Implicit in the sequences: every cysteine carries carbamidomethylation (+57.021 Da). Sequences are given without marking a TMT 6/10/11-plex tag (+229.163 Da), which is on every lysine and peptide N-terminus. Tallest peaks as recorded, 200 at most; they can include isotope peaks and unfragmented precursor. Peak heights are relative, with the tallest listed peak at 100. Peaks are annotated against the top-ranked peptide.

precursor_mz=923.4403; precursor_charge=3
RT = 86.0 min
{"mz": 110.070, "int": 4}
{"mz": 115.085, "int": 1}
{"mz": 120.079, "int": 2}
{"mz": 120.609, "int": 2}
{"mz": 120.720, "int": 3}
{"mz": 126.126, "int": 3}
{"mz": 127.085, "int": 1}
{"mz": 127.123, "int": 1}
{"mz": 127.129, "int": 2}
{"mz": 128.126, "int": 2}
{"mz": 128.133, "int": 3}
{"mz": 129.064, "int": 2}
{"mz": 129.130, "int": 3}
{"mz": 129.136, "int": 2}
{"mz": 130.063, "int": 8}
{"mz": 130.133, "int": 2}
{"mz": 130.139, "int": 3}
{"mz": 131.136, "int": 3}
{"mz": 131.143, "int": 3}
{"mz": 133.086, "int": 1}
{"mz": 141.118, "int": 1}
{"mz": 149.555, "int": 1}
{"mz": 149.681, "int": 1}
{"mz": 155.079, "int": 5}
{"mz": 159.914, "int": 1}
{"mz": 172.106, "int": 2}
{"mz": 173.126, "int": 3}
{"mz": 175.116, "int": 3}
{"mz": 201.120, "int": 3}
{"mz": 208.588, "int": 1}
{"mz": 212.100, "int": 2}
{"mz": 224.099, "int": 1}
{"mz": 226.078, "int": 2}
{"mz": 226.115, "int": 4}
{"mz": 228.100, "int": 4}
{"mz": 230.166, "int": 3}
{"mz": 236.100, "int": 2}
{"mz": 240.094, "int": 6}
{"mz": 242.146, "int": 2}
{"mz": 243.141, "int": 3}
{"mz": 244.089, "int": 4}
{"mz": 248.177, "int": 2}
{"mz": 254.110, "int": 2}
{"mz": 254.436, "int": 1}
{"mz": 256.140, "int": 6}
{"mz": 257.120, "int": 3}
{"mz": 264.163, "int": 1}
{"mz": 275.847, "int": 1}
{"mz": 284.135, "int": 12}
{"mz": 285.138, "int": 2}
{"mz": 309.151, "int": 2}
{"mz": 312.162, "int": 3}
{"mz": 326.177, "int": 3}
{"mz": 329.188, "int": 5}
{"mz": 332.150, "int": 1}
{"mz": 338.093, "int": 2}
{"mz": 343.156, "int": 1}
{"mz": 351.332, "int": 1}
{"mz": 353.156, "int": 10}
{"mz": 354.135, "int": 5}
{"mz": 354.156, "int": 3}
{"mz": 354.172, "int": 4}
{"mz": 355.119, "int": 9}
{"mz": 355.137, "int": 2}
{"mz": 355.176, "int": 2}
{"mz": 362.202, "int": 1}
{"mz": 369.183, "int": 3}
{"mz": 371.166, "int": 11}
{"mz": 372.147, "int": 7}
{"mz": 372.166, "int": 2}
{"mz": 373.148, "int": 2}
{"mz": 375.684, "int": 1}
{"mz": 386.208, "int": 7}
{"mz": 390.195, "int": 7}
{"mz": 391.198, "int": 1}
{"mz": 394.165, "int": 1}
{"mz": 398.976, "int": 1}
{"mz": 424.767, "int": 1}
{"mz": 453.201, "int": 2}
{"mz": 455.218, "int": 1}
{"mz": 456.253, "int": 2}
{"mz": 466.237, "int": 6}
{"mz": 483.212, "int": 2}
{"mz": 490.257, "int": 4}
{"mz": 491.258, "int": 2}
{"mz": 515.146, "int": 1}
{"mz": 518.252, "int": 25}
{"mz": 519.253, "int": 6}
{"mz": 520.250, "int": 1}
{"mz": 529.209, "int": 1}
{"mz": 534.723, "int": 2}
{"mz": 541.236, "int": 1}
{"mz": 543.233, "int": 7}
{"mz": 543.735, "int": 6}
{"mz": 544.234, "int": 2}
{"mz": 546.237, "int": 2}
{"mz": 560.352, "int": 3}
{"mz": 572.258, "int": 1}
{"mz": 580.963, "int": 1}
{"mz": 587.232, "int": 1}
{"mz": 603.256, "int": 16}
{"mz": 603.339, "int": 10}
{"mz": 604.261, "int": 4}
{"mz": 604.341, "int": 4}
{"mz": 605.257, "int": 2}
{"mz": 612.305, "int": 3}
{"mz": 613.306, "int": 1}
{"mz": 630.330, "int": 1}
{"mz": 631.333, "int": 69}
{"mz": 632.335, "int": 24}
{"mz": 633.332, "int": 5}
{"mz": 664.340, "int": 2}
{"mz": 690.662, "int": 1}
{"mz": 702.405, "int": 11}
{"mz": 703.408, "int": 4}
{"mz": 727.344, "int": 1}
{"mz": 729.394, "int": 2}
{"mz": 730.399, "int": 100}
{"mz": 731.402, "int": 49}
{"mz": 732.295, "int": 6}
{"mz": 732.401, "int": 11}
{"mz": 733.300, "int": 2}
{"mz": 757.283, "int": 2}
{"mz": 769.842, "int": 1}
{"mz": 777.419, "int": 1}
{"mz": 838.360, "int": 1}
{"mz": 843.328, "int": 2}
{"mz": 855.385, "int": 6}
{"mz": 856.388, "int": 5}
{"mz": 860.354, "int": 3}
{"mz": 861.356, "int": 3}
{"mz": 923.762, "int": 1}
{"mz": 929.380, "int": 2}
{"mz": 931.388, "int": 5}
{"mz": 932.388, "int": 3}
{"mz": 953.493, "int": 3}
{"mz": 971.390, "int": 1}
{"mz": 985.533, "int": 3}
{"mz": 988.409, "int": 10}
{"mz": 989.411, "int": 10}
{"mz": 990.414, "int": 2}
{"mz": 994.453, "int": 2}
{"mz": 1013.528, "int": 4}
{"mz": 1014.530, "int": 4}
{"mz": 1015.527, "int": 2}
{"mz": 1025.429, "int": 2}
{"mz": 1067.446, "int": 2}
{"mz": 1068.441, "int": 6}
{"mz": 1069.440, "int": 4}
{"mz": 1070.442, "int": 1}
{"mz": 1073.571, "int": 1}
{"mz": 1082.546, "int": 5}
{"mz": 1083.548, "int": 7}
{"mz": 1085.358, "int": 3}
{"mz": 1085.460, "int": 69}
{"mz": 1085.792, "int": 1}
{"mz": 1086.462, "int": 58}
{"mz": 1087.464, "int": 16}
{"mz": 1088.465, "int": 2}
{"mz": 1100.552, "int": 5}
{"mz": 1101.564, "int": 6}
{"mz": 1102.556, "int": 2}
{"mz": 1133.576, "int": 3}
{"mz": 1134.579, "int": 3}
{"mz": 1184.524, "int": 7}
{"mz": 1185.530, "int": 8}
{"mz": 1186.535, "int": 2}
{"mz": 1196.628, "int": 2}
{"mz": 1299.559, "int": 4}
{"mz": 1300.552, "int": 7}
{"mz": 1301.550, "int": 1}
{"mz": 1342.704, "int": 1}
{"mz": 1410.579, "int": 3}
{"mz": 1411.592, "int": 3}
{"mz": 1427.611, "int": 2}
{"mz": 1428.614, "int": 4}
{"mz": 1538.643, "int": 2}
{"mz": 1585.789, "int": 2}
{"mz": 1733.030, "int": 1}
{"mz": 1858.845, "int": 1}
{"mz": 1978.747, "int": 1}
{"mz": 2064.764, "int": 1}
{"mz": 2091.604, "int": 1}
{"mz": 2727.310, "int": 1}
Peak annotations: 175.12 [y1]; 329.19 [y3]; 386.21 [y4]; 546.24 [y5]; 603.26 [y6]; 732.30 [y7]; 860.35 [y8]; 931.39 [y9]; 988.41 [y10]; 1085.46 [y11]; 543.23 [y11++]; 1184.52 [y12]; 1299.56 [y13]; 1427.61 [y14]; 390.20 [b1]; 518.25 [b2]; 631.33 [b3]; 730.40 [b4]; 1013.53 [b6]; 1100.55 [b7]; 312.16 [y3-NH3]; 369.18 [y4-NH3]; 529.21 [y5-NH3]; 843.33 [y8-NH3]; 971.39 [y10-NH3]; 1067.45 [y11-H2O]; 1068.44 [y11-NH3]; 534.72 [y11-NH3++]; 1410.58 [y14-NH3]; 1538.64 [y15-NH3]; 1082.55 [b7-H2O]; 362.20 [a1]; 490.26 [a2]; 603.34 [a3]; 702.41 [a4]; 985.53 [a6]; 127.09 [internal PG-CO]; 129.06 [internal GA]; 155.08 [internal PG]; 173.13 [internal SI-CO]; 201.12 [internal SI]; 212.10 [internal GPG]; 226.12 [internal PGA]; 242.15 [internal QL]; 244.09 [internal QD]; 256.14 [internal PW-CO]; 257.12 [internal QQ]; 284.14 [internal PW]; 343.16 [internal QDV]; 353.16 [internal PWS-H2O]; 354.17 [internal PGAQ]; 371.17 [internal PWS]; 372.15 [internal QQD]; 483.21 [internal PGAQE]; 612.31 [internal PWSIQ]; 230.17 [whole tag]; 126.13 [reporter]; 127.12 [reporter]; 127.13 [reporter]; 128.13 [reporter]; 128.13 [reporter]; 129.13 [reporter]; 129.14 [reporter]; 130.13 [reporter]; 130.14 [reporter]; 131.14 [reporter]; 131.14 [reporter]; 285.14 [internal PW isotope]; 354.16 [internal PWS-H2O isotope]; 355.18 [internal PGAQ isotope]; 372.17 [internal PWS isotope]; 373.15 [internal QQD isotope]; 391.20 [b1 isotope]; 491.26 [a2 isotope]; 519.25 [b2 isotope]; 543.74 [y11++ isotope]; 544.23 [y11++ 2nd isotope]; 604.26 [y6 isotope]; 604.34 [a3 isotope]; 613.31 [internal PWSIQ isotope]; 632.34 [b3 isotope]; 703.41 [a4 isotope]; 731.40 [b4 isotope]; 732.40 [b4 2nd isotope]; 733.30 [y7 isotope]; 861.36 [y8 isotope]; 932.39 [y9 isotope]; 989.41 [y10 isotope]; 990.41 [y10 2nd isotope]; 1014.53 [b6 isotope]; 1015.53 [b6 2nd isotope]; 1069.44 [y11-NH3 isotope]; 1070.44 [y11-NH3 2nd isotope]; 1083.55 [b7-H2O isotope]; 1086.46 [y11 isotope]; 1087.46 [y11 2nd isotope]; 1088.47 [y11 3rd isotope]; 1101.56 [b7 isotope]; 1185.53 [y12 isotope]; 1186.54 [y12 2nd isotope]; 1300.55 [y13 isotope]; 1301.55 [y13 2nd isotope]; 1411.59 [y14-NH3 isotope]
Hits:
  CQLVPWSIQQDVPGAQEGCGPGR | near certain, 99%
Precursor mass error: -13.8 ppm; Bond coverage: 19 of 22; Species: Mus musculus; Precursor neutral mass: 2767.299 Da; Order not fixed by the main ion series: P5-W6, I8-Q9, P21-G22

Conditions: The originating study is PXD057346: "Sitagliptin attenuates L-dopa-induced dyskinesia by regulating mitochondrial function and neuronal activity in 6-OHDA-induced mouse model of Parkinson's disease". This sample is of Mus musculus origin. Enzyme: trypsin. Acquisition: HCD on Orbitrap Exploris 240.